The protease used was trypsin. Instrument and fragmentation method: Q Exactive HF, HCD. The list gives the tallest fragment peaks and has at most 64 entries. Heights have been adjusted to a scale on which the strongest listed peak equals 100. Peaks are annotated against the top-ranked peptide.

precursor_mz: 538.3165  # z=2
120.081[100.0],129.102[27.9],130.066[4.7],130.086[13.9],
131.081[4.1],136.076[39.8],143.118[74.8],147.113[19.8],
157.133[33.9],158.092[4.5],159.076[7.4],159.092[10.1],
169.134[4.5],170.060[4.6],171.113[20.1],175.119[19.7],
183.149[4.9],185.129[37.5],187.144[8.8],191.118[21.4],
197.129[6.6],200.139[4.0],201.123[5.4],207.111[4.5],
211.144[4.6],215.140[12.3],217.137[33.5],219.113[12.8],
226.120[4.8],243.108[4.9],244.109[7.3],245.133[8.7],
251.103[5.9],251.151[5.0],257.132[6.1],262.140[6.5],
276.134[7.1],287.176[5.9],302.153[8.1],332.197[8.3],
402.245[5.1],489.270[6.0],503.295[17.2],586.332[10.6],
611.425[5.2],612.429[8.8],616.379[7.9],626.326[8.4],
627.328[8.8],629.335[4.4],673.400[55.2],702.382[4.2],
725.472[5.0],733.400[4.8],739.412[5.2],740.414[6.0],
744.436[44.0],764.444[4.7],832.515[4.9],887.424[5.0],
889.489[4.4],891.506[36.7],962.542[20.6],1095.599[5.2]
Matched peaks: 175.119 is y1 | 402.245 is y3 | 503.295 is y4 | 616.379 is y5 | 673.400 is y6 | 744.436 is y7 | 891.506 is y8 | 962.542 is y9 | 185.129 is b2 | 332.197 is b3 | 158.092 is y1-NH3 | 157.133 is a2 | 187.144 is int LT-CO | 191.118 is int AF-CO | 197.129 is int LT-H2O | 215.140 is int LT | 219.113 is int AF | 276.134 is int FAG | 120.081 is imm F
Possible sequences:
#1 IAFAGLTLNR - firm, 99%
Modified residues: none
Molecular formula: C49H82N14O13
Precursor error: -0.1 ppm
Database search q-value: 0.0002
Precursor neutral mass: 1074.618 Da
Likely co-fragmented peptide: GIMLTGGGALLHNLDK (3+), giving 147.113 is y1 | 171.113 is b2 | 262.140 is y2 | 302.153 is b3 | 489.270 is y4 | 626.326 is y5 | 739.412 is y6